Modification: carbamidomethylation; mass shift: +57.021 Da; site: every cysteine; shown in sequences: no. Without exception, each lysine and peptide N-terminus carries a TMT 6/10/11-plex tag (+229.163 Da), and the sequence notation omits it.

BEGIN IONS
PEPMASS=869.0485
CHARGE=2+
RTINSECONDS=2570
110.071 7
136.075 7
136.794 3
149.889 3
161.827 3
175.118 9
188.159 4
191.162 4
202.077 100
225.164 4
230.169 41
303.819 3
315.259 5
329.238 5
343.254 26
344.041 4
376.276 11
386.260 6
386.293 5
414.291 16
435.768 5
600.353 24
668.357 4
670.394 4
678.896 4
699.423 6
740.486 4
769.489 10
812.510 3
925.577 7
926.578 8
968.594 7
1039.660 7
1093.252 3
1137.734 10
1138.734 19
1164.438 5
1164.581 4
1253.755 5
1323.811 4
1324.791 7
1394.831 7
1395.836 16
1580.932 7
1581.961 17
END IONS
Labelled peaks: 175.118 y1, 769.489 y7, 925.577 y9, 1137.734 y11, 1394.831 y14, 343.254 b1, 414.291 b2, 600.353 b4, 699.423 b5, 812.510 b6, 968.594 b8, 315.259 a1, 386.293 a2, 230.169 tag ion, 926.578 y9 isotope
Interpretation: LAADVLGVPSLIIAR, high, 99%
Formula: C77[13C]4H142N19[15N]O21
Calculated monoisotopic mass: 1736.0763 Da
Precursor mass error: +3.5 ppm
Intensity explained: 40%
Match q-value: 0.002
Stretches of unproven order: A3-D4, G7-V8, P9-A14

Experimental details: The material is from Chryseobacterium sp. P567. The peptides come from proteins digested with trypsin. Acquisition details: instrument Orbitrap Exploris 480, fragmentation HCD.